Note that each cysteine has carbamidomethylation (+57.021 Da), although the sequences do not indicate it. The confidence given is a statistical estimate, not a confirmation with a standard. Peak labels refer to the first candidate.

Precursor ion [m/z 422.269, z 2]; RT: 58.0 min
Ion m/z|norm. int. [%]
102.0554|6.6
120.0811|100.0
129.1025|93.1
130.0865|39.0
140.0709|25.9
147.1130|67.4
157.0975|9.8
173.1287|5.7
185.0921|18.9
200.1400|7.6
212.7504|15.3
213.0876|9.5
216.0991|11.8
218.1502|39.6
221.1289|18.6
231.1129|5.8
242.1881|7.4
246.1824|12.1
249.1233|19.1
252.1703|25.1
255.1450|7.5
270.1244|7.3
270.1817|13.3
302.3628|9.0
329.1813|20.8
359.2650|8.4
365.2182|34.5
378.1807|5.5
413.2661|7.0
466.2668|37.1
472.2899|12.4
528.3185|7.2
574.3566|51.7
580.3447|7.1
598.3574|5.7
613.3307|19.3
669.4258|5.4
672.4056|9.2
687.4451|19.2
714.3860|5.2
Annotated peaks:
129.10 a(1)
130.09 y(1)-NH3
147.11 y(1)
157.10 b(1)
216.10 int(SQ)
242.19 a(2)
246.18 y(2)
252.17 b(2)-H2O
270.18 b(2)
329.18 int(LSQ)
359.27 y(3)
413.27 p-H2O²⁺
574.36 y(5)
580.34 b(5)-H2O
598.36 b(5)
669.43 y(6)-H2O
687.45 y(6)
ID: (fo)-KLSQLVK [90%]
PTMs: formylation on the N-terminus
Bonds covered: 5 of 6
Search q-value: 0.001
Measured neutral mass: 842.523 Da

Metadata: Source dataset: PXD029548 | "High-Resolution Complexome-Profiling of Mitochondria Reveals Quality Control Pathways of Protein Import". Organism: Saccharomyces cerevisiae. Mitochondria (1 mg) isolated by differential centrifugation, solubilised in 1% digitonin, separated by blue native gradient PAGE, cryo-sliced (300 µm); slices digested and analysed by LC-MS/MS on an Orbitrap Exploris 480. Conditions of this sample: material: isolated mitochondria; extract: digitonin-solubilised protein complexes, blue native gel slice; fraction: gel slice 113. Cleaved with trypsin. The spectra were recorded on Orbitrap Exploris 480.